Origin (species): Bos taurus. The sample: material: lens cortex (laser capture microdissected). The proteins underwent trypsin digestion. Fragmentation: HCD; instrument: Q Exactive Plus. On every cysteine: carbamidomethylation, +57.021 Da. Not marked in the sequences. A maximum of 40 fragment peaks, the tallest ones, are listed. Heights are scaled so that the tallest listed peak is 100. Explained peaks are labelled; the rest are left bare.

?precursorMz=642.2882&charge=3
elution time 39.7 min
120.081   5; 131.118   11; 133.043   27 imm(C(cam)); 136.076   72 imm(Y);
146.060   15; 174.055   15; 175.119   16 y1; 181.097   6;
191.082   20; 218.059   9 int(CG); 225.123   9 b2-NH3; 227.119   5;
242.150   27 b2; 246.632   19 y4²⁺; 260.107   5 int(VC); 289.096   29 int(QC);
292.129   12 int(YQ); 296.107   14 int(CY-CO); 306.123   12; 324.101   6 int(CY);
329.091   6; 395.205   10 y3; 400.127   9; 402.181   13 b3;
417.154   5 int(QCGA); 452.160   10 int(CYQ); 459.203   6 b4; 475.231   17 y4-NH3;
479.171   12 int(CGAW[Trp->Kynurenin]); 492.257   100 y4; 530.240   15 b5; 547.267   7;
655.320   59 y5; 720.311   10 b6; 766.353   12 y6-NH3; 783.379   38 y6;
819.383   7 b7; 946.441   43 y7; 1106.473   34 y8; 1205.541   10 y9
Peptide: IQCGAW[Trp->Kynurenin]VCYQYPGYR (highly likely)
PTMs: oxidation to kynurenine on W6
Formula: C86H121N23O24S2
Matched intensity: 85%
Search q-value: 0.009
From protein: Beta-crystallin A3 (CRYBA1, P11843)
Precursor neutral mass: 1923.843 Da